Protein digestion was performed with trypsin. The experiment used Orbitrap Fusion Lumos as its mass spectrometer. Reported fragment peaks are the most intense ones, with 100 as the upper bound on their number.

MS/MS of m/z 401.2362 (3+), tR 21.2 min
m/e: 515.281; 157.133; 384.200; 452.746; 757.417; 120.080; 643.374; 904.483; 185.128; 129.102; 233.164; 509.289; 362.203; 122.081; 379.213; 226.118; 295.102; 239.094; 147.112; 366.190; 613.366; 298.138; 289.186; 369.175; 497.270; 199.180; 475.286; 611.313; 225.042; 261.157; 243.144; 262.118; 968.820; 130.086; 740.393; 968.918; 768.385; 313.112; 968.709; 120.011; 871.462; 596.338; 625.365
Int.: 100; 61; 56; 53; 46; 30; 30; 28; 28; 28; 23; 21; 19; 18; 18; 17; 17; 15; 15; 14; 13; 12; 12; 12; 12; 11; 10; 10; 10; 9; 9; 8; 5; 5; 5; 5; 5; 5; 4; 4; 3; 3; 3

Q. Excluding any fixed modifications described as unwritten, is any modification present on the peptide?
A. No modifications to list.

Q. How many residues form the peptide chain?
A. Residue count: 11.

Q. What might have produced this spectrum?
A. ALIFNKPEAAK, firm

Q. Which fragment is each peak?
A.
  120.080 imm(F)
  129.102 y1-H2O
  130.086 y1-NH3
  147.112 y1
  157.133 a2
  185.128 b2
  233.164 internal IF-CO
  243.144 internal NK
  261.157 internal IF
  262.118 internal FN
  289.186 y3
  298.138 internal PEA
  369.175 internal PEAA
  379.213 y7++
  452.746 y8++
  497.270 y5-H2O
  509.289 y9++
  515.281 y5
  625.365 y6-H2O
  643.374 y6
  740.393 y7-NH3
  757.417 y7
  904.483 y8

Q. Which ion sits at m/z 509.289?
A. mz=509.289; ion=y9++; description=the last 9 residues (IFNKPEAAK), charge 2+

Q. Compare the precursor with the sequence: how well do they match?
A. Since the calculated m/z is 401.2362, the error works out to +0.1 ppm.

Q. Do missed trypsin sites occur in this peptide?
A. Missed sites: 0.